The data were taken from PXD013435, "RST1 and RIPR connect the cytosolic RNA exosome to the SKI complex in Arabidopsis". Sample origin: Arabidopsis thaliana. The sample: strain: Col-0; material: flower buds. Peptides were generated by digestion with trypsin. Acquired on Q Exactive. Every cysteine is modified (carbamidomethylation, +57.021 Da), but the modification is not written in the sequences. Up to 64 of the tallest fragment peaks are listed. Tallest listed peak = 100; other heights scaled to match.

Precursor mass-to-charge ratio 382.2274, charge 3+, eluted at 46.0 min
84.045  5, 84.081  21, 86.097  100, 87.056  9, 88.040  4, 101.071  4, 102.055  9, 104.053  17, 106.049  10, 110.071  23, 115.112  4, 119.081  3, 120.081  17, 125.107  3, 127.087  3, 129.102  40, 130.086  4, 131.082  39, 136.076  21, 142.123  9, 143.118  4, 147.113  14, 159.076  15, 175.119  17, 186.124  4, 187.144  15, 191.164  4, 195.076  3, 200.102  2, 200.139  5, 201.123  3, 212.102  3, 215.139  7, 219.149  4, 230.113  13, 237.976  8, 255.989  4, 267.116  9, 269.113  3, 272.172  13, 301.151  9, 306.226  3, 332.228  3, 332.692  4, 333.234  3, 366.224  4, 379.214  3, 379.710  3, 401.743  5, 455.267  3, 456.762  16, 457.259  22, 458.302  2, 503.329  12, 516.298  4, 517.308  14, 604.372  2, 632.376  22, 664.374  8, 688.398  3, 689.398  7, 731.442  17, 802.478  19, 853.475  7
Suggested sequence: LTQAVESLKR - 99%
Mods: none | Molecular formula: C49H89N15O16 | Monoisotopic mass: 1143.6612 Da
Matched peaks:
84.045  imm(E-H2O)
84.081  imm(K-NH3)
86.097  imm(L/I)
101.071  imm(Q)
102.055  imm(E)
175.119  y1
187.144  a2
200.139  y3-NH3^2+
215.139  b2
301.151  internal TQA
366.224  y6^2+
401.743  y7^2+
456.762  y8-H2O^2+
457.259  y8-NH3^2+
503.329  y4
516.298  y9^2+
632.376  y5
731.442  y6
802.478  y7